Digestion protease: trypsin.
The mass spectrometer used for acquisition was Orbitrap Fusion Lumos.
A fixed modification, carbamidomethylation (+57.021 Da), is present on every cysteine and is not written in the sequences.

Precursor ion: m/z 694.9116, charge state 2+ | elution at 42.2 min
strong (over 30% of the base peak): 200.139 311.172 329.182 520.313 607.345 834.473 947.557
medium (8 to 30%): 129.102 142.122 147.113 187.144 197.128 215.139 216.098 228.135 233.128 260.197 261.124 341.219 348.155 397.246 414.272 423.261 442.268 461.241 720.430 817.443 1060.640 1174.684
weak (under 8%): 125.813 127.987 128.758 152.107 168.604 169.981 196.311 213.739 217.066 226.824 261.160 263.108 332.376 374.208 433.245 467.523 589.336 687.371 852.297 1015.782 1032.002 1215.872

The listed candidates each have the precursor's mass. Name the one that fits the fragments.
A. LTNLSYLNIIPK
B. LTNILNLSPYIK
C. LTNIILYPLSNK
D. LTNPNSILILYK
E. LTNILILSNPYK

Answer: B
Looking at matched b and y ions, we get 7 for A, 13 for B, 9 for C, 6 for D and 8 for E.

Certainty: 0.99
Annotated peaks:
y1-18: 129.102
y1: 147.113
a2: 187.144
b2-18: 197.128
int(NI-28): 200.139
b2: 215.139
int(TN): 216.098
int(NI): 228.135
int(PY-28): 233.128
y2: 260.197
int(PY): 261.124
b3-18: 311.172
b3: 329.182
int(NIL): 341.219
int(SPY): 348.155
int(PYI): 374.208
a4: 414.272
y3: 423.261
b4: 442.268
int(LSPY): 461.241
y4: 520.313
y5-18: 589.336
y5: 607.345
y6: 720.430
y7-17: 817.443
y7: 834.473
y8: 947.557
y9: 1060.640
y10: 1174.684